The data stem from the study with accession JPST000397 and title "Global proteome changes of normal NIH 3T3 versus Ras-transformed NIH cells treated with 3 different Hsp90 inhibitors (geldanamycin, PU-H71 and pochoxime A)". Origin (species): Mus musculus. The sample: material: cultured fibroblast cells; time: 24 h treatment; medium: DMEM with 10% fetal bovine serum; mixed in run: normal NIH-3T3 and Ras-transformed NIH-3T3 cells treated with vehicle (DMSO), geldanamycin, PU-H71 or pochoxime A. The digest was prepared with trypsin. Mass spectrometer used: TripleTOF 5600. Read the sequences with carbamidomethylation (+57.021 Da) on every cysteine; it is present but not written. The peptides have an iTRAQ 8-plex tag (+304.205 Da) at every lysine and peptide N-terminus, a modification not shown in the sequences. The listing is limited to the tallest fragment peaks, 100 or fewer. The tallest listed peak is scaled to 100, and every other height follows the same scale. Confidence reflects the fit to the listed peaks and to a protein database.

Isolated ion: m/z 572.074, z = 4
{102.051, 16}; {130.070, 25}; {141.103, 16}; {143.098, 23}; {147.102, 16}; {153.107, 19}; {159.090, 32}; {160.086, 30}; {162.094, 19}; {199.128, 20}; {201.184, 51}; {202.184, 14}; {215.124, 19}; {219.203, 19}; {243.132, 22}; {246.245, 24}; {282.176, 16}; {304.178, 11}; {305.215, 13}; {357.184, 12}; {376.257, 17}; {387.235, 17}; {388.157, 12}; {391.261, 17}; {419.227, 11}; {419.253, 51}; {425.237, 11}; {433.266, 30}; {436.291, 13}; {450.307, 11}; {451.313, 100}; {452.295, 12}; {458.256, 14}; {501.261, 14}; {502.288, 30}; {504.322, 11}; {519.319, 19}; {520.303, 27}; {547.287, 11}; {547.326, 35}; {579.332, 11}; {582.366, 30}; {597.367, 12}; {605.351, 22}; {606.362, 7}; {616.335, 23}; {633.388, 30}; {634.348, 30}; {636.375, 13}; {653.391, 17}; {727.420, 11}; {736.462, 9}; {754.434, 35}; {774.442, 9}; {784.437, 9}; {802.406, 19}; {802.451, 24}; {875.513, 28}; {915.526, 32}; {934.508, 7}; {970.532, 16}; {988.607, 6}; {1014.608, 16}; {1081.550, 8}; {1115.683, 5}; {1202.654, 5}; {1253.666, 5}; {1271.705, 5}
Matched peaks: 451.313 is y1, 582.366 is y2, 653.391 is y3, 754.434 is y4, 419.253 is b1, 547.326 is b2, 634.348 is b3, 802.451 is b5, 915.526 is b6, 1014.608 is b7, 1271.705 is b9, 636.375 is y3-NH3, 616.335 is b3-H2O, 784.437 is b5-H2O, 1253.666 is b9-H2O, 391.261 is a1, 519.319 is a2, 606.362 is a3, 774.442 is a5, 305.215 is tag ion
Assignment: NQSPAIVQEFLTAMK 99%
Share of listed intensity explained: 37%
Bond coverage: 11 of 14
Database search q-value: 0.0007
Protein: DNA-directed RNA polymerase III subunit RPC9 (Crcp, O35427)
Location: 60-74
Precursor neutral mass: 2284.267 Da
Order not shown by the fragments: P4-A5, Q8-E9, F10-L11